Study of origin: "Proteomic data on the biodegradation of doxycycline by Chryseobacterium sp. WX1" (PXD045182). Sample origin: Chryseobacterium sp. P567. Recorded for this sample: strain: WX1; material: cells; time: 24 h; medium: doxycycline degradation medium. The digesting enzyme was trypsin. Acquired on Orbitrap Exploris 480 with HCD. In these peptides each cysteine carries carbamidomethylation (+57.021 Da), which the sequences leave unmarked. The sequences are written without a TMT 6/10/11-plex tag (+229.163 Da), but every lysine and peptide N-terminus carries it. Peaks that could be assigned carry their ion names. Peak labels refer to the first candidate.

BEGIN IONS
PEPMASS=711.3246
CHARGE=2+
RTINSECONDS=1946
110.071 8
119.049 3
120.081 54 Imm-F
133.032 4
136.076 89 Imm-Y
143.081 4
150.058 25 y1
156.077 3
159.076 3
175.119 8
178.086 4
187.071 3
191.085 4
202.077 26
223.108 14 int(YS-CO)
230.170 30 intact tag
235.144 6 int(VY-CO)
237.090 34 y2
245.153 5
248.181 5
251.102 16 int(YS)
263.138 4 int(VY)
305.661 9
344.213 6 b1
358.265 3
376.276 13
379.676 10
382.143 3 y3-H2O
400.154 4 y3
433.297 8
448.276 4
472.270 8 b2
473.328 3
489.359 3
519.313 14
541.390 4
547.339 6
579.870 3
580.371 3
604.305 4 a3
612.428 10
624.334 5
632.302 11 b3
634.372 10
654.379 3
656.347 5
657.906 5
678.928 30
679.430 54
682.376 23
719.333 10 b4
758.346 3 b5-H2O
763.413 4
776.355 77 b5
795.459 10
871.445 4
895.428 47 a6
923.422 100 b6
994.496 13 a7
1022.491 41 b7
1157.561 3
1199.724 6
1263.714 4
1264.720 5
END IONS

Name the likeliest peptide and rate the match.
NQCSGFVYSM 99%